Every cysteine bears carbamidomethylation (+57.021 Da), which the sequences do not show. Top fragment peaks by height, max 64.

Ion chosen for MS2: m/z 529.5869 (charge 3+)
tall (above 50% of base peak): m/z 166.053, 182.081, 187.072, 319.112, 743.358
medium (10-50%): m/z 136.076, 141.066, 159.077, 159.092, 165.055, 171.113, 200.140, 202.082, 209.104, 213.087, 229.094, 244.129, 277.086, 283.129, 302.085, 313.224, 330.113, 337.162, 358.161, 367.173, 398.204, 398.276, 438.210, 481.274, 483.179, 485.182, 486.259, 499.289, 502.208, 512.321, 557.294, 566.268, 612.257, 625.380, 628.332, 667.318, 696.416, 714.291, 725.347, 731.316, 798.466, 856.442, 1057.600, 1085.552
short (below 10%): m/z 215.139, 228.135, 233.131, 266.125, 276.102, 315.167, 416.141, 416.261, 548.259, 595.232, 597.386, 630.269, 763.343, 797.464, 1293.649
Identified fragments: 166.053 = y1, 502.208 = y4, 630.269 = y5, 731.316 = y6, 187.072 = b2, 499.289 = b5, 628.332 = b6, 743.358 = b7, 856.442 = b8, 1085.552 = b10, 1293.649 = b12, 276.102 = y2-H2O, 277.086 = y2-NH3, 438.210 = y4-CH4SO, 485.182 = y4-NH3, 566.268 = y5-CH4SO, 667.318 = y6-CH4SO, 714.291 = y6-NH3, 481.274 = b5-H2O, 725.347 = b7-H2O, 159.077 = a2, 313.224 = int. AKI, 337.162 = int. QHA, 358.161 = int. IED, 367.173 = int. TQH, 486.259 = int. KIED
Candidate peptides:
* GEAKIEDLTQHAQM(+15.99): confident, 99%
PTMs: oxidation on M14
Formula: C65H107N19O25S
Theoretical neutral mass: 1585.7406 Da
Explained intensity: 47%
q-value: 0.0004
Protein: Nascent polypeptide-associated complex subunit alpha (icd-2, Q86S66)
Protein positions: 110-123
Neutral mass: 1585.739 Da
Order not fixed by the main ion series: G1-E2, A3-I5, H11-A12

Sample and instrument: Taxon: Caenorhabditis elegans. Conditions of this sample: strain: syp-4::ha(ie29); gfp::cosa-1(meIs8); genotype: HA-tagged SYP-4, GFP-tagged COSA-1; material: meiotic nuclei from germline; time: young adult (48 hours after L1); medium: peptone-enriched nematode growth medium with E. coli OP50; treatment: bait: anti-HA antibody (SYP-4::HA); extract: anti-HA immunoprecipitation, in-gel digestion. Proteins were proteolysed with chymotrypsin.